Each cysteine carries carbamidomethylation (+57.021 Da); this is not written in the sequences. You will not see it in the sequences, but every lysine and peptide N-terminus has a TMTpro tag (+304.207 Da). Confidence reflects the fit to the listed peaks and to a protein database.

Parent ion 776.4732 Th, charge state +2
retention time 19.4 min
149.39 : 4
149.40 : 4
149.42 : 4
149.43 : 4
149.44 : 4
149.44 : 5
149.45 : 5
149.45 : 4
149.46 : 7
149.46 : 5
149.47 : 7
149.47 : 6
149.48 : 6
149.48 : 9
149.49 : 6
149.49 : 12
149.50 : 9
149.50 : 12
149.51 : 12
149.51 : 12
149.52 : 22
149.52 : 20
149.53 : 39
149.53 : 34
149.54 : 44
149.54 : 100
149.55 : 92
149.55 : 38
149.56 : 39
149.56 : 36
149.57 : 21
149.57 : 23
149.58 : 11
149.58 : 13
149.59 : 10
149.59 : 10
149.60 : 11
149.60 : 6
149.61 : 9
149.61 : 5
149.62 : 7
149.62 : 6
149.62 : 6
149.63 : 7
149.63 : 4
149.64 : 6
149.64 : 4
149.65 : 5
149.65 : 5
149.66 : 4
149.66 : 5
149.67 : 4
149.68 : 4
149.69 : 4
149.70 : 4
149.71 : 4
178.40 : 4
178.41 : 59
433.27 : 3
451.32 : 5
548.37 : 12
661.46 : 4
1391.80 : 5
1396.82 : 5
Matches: {"QQIALQDK": 0.40}
Precursor neutral mass: 1550.932 Da
Fragment assignments: 433.27 [b1+]; 451.32 [y1+]

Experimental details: The sample was obtained from Homo sapiens. Conditions of this sample: strain: HCT116; material: cell lysate; extract: soluble fraction after 48-58 °C heat gradient; multiplexed treatments: water control, O-acetyl-ADP-ribose, ADP-ribose, nicotinamide, NAD, AMP (1 mM each). Peptides were produced with trypsin as the protease. How were the spectra acquired? On Orbitrap Fusion Lumos, using HCD.